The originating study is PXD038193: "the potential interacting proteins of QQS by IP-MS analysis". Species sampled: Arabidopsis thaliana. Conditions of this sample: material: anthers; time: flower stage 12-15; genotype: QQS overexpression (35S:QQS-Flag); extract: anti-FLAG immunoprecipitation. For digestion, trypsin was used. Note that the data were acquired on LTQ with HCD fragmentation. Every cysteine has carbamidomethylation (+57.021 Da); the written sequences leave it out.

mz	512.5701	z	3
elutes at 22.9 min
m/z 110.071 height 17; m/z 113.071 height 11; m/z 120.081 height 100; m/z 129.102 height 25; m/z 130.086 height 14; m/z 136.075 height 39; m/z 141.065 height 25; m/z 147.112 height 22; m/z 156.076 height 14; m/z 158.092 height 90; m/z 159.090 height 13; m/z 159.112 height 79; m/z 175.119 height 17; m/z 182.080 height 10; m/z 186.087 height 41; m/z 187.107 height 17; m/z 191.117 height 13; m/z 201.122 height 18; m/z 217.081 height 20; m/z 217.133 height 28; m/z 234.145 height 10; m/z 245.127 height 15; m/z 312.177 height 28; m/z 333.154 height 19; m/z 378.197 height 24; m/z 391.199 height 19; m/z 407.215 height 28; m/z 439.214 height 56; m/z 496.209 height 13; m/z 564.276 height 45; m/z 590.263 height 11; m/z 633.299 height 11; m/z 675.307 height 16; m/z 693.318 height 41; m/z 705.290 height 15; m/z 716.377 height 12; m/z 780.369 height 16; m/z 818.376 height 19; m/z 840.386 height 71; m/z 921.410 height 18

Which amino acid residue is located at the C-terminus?
Residue: arginine (R).

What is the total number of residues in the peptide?
It contains 13 residues.

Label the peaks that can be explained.
110.07	Imm-H
136.08	Imm-Y
158.09	y1-NH3
159.11	a2
175.12	y1
187.11	b2
312.18	y2
590.26	y4
675.31	y11++
705.29	y5
818.38	y6

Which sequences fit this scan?
SVTDSEVLDYDHR 0.99
Probably mixed in: NAFEWGSSK (2+), giving y1 147.11, b2 186.09, y2 234.15, b3 333.15, y4 378.20, y5 564.28, y6 693.32, y7 840.39